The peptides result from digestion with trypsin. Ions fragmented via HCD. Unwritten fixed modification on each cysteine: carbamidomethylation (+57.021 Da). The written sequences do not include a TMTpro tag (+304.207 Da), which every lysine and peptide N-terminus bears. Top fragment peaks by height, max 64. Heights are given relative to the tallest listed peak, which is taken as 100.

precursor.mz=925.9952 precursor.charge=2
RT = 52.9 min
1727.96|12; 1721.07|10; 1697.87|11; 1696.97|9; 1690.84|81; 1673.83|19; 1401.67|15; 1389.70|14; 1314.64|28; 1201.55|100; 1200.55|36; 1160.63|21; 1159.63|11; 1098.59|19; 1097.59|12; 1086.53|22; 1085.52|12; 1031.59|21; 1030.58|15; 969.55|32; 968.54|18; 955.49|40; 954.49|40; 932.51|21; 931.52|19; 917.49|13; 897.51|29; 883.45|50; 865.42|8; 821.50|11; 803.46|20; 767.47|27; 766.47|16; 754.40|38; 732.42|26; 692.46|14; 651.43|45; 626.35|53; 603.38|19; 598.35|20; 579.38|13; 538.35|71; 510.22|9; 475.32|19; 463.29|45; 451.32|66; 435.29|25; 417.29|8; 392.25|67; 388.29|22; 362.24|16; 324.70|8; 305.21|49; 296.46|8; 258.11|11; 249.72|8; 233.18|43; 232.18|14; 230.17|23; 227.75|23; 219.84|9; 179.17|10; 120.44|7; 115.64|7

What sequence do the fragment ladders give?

Since the precursor at m/z 925.9952 has charge 2+, its neutral mass is 1849.976 Da.

Take water plus a proton (19.018) as the start and read the y series from the C-terminus:
y1 451.32: +432.30 = K(+304.21)
y2 538.35: +87.03 = S
y3 651.43: +113.08 = L/I
y4 766.47: +115.04 = D
y5 897.51: +131.04 = M
y6 968.54: +71.03 = A
y7 1097.59: +129.05 = E
From the final y ion to the full peptide (MH+): 753.39 = a gap, left open

In the b series, reading runs from the N-terminus and begins at a proton (1.007):
b1 392.25: +391.24 = S with the terminal +304.21
b2 463.29: +71.04 = A
b3 626.35: +163.06 = Y
b4 754.40: +128.05 = Q
b5 883.45: +129.05 = E
b6 954.49: +71.04 = A
b7 1085.52: +131.03 = M
b8 1200.55: +115.03 = D
The gap from the last b ion to the whole peptide (MH+, less water) is 632.42, which corresponds to a gap, left open

Result: SAYQEAMDISK, 1849.974 Da (calculated). The mass differences alone cannot distinguish L from I.

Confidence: 99%
Peak labels: 538.35 y2; 392.25 b1; 451.32 y1; 626.35 b3; 883.45 b5; 305.21 cleaved tag; 651.43 y3; 463.29 b2; 955.49 b6 M+1; 954.49 b6; 754.40 b4; 1200.55 b8; 897.51 y5; 435.29 a2; 598.35 a3; 968.54 y6; 766.47 y4; 917.49 p-NH3++; 1097.59 y7; 1085.52 b7; 258.11 QE internal